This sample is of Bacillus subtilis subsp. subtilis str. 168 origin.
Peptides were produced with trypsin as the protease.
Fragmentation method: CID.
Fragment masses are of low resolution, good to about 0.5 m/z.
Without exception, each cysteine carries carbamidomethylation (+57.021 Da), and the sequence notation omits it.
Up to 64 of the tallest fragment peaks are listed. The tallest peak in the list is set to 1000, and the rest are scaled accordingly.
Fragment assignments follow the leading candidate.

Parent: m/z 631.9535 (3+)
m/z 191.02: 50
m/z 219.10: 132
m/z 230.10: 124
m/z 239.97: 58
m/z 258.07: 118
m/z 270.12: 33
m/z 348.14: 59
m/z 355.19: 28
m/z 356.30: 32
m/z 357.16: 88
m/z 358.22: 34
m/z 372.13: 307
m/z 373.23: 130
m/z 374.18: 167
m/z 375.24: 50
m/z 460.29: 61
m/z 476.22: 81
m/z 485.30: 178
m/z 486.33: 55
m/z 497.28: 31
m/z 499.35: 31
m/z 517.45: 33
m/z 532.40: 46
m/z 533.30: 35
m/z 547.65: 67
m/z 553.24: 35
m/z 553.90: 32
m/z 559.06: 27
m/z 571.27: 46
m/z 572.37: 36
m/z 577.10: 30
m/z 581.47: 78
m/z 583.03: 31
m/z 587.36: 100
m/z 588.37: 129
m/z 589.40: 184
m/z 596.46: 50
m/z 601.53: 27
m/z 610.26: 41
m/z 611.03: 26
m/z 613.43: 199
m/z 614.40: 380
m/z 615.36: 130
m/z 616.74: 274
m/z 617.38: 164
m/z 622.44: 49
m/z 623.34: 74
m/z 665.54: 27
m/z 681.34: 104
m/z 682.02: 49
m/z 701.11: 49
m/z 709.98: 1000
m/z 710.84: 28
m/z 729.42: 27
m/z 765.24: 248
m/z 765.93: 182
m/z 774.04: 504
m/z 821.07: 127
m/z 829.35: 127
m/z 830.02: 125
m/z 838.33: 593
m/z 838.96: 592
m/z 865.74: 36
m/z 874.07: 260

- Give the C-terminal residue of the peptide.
  Alanine, A.

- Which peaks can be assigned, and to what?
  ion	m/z
y8++	460.29
y11++	616.74
y12++	681.34
y13++	709.98
y16++	874.07
b4	476.22
y5-H2O	587.36
a2	191.02
y2 or b2	219.10
y14++ or b14++	774.04
b15-H2O++ or y15-H2O++	829.35
y15++ or b15++	838.33

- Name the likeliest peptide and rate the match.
  FAEQGEAQNGEKKEEEA (confident)

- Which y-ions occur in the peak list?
  y8, y11, y12, y13 and y16.

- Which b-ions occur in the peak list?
  b4.